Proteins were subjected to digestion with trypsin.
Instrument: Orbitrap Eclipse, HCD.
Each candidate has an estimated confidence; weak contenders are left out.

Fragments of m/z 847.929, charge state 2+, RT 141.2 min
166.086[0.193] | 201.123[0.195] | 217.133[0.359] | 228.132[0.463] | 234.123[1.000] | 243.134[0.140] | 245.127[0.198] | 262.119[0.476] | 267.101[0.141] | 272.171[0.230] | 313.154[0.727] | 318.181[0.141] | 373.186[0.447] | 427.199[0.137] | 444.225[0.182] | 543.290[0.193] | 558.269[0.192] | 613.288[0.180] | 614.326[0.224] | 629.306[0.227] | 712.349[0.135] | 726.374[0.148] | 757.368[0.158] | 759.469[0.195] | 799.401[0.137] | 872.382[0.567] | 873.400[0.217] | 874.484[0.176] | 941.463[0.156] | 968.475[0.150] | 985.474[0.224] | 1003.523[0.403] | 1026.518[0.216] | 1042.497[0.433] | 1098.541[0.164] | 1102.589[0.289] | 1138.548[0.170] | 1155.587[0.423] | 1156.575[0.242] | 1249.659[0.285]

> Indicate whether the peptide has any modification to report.
No, nothing to report.

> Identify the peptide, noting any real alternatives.
1. GLPFQANAQDIINFF [99%]

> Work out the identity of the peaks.
y(1) +F 166.086
y(2) +F 313.154
y(3) +N 427.199
b(5) 543.290
b(6) +A 614.326
b(8) +NA 799.401
b(10) +QD 1042.497
b(11) +I 1155.587
b(11)-NH3 1138.548
internal PFQ 373.186
internal PFQA 444.225
internal PFQAN 558.269
internal PFQANA 629.306